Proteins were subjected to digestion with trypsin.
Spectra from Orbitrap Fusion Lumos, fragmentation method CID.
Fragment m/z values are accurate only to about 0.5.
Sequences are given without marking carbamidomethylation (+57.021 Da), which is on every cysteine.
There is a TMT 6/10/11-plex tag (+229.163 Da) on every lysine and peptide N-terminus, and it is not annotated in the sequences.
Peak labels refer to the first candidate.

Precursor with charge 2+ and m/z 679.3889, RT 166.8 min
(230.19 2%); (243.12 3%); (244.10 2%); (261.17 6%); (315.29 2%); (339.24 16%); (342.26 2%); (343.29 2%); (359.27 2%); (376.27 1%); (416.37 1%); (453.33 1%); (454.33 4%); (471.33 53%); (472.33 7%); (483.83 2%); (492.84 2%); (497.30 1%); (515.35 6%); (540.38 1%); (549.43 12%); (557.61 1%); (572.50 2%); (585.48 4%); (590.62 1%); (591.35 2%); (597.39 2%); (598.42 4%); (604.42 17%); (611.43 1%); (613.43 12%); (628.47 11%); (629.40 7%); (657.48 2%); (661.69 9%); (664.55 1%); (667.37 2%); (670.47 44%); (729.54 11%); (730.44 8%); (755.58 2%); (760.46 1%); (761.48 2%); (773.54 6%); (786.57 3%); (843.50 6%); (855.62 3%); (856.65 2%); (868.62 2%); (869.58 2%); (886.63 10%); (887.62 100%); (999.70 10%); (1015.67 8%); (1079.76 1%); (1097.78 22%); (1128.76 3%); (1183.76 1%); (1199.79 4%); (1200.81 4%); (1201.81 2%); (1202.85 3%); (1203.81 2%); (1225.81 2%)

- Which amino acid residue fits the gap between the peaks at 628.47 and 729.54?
  Observed 101.07, residue mass 101.05, matched to threonine (T).

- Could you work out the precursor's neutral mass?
  Applying (m/z − 1.00728) × 2 yields 1356.763 Da.

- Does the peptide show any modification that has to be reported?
  Modifications to report: none.

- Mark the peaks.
  243.12 -> y2-H2O | 261.17 -> y2 | 454.33 -> y4-NH3 | 471.33 -> y4 | 472.33 -> y4+i | 515.35 -> b2 | 572.50 -> y5 | 628.47 -> b3 | 670.47 -> parent-H2O^2 | 729.54 -> b4 | 730.44 -> y7 | 786.57 -> b5 | 843.50 -> y8 | 869.58 -> b6-H2O | 887.62 -> b6 | 1097.78 -> b8 | 1225.81 -> b9

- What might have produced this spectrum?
  #1 WVLTGTPIQN: 99%

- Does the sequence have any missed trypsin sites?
  Zero missed sites.

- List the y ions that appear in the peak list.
  y2, y4, y5, y7 and y8.

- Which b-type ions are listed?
  b2, b3, b4, b5, b6, b8 and b9.

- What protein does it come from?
  Helicase-like transcription factor (HLTF, Q14527), residues 582 to 591.